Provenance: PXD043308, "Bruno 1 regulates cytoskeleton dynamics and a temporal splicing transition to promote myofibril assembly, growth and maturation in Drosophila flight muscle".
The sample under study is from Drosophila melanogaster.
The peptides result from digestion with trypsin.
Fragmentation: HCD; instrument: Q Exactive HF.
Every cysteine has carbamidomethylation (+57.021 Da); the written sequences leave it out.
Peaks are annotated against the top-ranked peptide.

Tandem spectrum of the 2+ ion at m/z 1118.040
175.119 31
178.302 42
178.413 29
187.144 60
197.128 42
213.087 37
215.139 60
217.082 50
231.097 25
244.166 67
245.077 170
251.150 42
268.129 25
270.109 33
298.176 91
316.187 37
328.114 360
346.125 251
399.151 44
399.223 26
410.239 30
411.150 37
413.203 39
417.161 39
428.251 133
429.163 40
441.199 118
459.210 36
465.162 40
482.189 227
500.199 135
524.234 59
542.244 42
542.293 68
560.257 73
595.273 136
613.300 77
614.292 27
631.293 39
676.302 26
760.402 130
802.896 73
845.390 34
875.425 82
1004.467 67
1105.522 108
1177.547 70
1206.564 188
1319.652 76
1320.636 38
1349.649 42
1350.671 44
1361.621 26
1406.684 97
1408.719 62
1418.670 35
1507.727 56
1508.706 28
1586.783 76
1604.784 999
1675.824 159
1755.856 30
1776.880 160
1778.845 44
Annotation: int TI-28 = 187.14; int TI-18 = 197.13; int ET-18 = 213.09; int TI = 215.14; a2 = 217.08; int ET = 231.10; y2 = 244.17; b2 = 245.08; int TIT-18 = 298.18; int TIT = 316.19; b3-18 = 328.11; b3 = 346.13; int PTSL = 399.22; y4-18 = 410.24; y4 = 428.25; b4-18 = 441.20; b4 = 459.21; b5-18 = 542.24; y5 = 542.29; b5 = 560.26; y11-17^2 = 595.27; b6 = 631.29; y7 = 760.40; y15^2 = 802.90; y8 = 875.43; y9 = 1004.47; y10 = 1105.52; y11 = 1206.56; y12 = 1319.65; y13 = 1406.68; y14 = 1507.73; y15-18 = 1586.78; y15 = 1604.78; y16 = 1675.82; y17 = 1776.88
Possible peptides:
- DETITAPTSLTTEDFANPSPK	confident, 99%
Calculated monoisotopic mass: 2234.0590 Da
Matched intensity: 74%
Backbone bonds with an ion: 16 of 20
Protein match: NADH dehydrogenase [ubiquinone] 1 beta subcomplex subunit 11, mitochondrial (NP15.6, Q9V3L7)
Order not shown by the fragments: D1-E2, F15-A16, P18-S19, P20-K21